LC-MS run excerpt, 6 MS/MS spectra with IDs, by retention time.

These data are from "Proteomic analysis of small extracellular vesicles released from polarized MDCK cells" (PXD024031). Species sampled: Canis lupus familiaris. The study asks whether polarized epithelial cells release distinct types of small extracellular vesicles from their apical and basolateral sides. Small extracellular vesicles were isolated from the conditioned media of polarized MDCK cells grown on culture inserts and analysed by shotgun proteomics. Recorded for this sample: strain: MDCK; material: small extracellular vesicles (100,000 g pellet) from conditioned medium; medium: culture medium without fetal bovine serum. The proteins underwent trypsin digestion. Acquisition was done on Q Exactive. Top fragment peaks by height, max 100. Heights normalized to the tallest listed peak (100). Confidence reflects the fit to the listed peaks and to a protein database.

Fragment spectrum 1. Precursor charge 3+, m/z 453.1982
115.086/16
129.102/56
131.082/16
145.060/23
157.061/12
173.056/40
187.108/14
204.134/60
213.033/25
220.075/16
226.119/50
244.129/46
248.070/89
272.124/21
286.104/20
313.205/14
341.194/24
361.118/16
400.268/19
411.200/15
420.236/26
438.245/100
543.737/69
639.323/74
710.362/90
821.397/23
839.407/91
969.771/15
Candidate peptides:
1. DGVSC[+57.0215]EASNPHGK (confidence 99%)
Modified residues: carbamidomethylation on C5
Chemical formula: C53H84N18O22S
Precursor error: -0.0 ppm
Matched intensity: 83%
Fragment ions:
438.245 → y4
839.407 → y8
710.362 → y7
248.070 → internal-SC[+57.0215]
639.323 → y6
543.737 → y10 2+
204.134 → y2
129.102 → y1-H2O
244.129 → a3
173.056 → b2
420.236 → y4-H2O
341.194 → y3
821.397 → y8-H2O
145.060 → a2
272.124 → b3
220.075 → internal-SC[+57.0215]-CO
361.118 → internal-C[+57.0215]EA
411.200 → y8-H2O 2+
187.108 → y2-NH3

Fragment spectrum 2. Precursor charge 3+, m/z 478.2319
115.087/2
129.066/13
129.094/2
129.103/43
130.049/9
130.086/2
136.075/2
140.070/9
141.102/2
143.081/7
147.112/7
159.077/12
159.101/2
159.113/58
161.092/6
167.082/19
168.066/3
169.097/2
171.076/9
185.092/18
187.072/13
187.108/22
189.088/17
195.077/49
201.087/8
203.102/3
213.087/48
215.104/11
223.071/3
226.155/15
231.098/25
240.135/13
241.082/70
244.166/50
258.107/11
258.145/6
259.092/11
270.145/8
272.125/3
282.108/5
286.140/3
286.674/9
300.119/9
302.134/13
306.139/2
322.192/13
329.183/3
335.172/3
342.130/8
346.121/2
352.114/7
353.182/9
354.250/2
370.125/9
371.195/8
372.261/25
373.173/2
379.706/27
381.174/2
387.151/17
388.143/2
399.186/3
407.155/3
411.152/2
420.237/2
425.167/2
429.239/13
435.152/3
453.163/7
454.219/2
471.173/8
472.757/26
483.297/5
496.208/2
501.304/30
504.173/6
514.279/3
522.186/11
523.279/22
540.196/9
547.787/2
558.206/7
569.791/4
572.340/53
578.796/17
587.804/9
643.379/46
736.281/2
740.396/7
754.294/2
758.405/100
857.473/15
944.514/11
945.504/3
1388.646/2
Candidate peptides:
1. EEETSVDAAEKPK (confidence 99%)
Modified residues: none
Chemical formula: C59H97N15O26
Precursor error: +0.7 ppm
Matched intensity: 75%
Fragment ions:
758.405 → y7
241.082 → b2-H2O
159.113 → internal-SV-CO
572.340 → y5
244.166 → y2
643.379 → y6
129.103 → y1-H2O
501.304 → y4
379.706 → y7 2+
472.757 → y9 2+
372.261 → y3
231.098 → a2
187.108 → internal-SV
523.279 → y10 2+
578.796 → y11-H2O 2+
189.088 → internal-TS
387.151 → internal-DAAE
226.155 → y2-H2O
857.473 → y8
240.135 → internal-EK-H2O
429.239 → y8 2+
187.072 → internal-DA
322.192 → y6 2+
302.134 → internal-SVD
159.077 → internal-DA-CO
258.107 → internal-DAA
259.092 → b2
944.514 → y9
215.104 → internal-VD
286.674 → y5 2+
370.125 → b3-H2O
587.804 → y11 2+
171.076 → internal-TS-H2O
201.087 → internal-AE
471.173 → b4-H2O
371.195 → y7-NH3 2+
147.112 → y1
740.396 → y7-H2O
558.206 → b5-H2O
143.081 → internal-AA
258.145 → internal-EK
161.092 → internal-TS-CO
483.297 → y4-H2O
329.183 → internal-AEK
514.279 → y10-H2O 2+
286.140 → internal-VDA
272.125 → internal-AAE
169.097 → internal-SV-H2O
115.087 → internal-AA-CO
420.237 → y8-H2O 2+
130.086 → y1-NH3
354.250 → y3-H2O
373.173 → internal-SVDA

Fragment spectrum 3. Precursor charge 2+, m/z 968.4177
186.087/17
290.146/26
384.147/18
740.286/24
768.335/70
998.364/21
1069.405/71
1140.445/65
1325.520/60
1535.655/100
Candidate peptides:
1. SGAGQPLGQAAEESSC[+57.0215]C[+57.0215]AR (confidence 90%)
Modified residues: carbamidomethylation on C16 and carbamidomethylation on C17
Chemical formula: C74H122N26O31S2
Precursor error: -0.1 ppm
Matched intensity: 95%
Fragment ions:
1535.655 → y14
1069.405 → y9
768.335 → y14 2+
1140.445 → y10
1325.520 → y12
740.286 → y6
998.364 → y8
384.147 → b5-NH3
186.087 → internal-GQ

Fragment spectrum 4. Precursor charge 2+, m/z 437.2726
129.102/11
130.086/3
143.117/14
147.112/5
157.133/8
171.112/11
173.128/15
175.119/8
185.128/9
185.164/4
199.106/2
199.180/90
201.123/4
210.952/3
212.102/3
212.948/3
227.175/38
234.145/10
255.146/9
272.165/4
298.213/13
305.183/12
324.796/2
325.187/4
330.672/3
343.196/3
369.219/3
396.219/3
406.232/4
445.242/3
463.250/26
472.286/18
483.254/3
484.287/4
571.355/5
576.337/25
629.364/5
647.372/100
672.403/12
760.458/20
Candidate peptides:
1. LLALGTASK (confidence 99%)
Modified residues: none
Chemical formula: C39H72N10O12
Precursor error: -2.8 ppm
Matched intensity: 78%
Fragment ions:
647.372 → y7
199.180 → a2
227.175 → b2
463.250 → y5
576.337 → y6
760.458 → y8
143.117 → internal-LG-CO
298.213 → b3
305.183 → y3
129.102 → y1-H2O
171.112 → internal-LG
234.145 → y2
185.128 → internal-LA
157.133 → internal-LA-CO
147.112 → y1
629.364 → y7-H2O
406.232 → y4
343.196 → internal-ALGT
130.086 → y1-NH3
445.242 → y5-H2O

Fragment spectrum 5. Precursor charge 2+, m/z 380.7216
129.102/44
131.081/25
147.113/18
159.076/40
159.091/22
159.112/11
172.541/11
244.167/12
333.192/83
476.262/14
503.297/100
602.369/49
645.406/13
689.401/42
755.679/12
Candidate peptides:
1. ASVGLWK (confidence 99%)
Modified residues: none
Chemical formula: C36H57N9O9
Precursor error: +0.9 ppm
Matched intensity: 85%
Fragment ions:
503.297 → y4
333.192 → y2
602.369 → y5
129.102 → y1-H2O
689.401 → y6
159.076 → b2
131.081 → a2
159.091 → imm. W
147.113 → y1

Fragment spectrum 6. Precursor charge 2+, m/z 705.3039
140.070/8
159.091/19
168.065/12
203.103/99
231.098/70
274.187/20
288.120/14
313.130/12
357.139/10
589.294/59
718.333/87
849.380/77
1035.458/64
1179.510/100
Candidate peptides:
1. TEGSWMEGEEVR (confidence 99%)
Modified residues: none
Chemical formula: C58H88N16O23S
Precursor error: +0.3 ppm
Matched intensity: 95%
Fragment ions:
1179.510 → y10
203.103 → a2
718.333 → y6
849.380 → y7
231.098 → b2
1035.458 → y8
589.294 → y5
274.187 → y2
159.091 → imm. W
288.120 → b3
357.139 → b4-H2O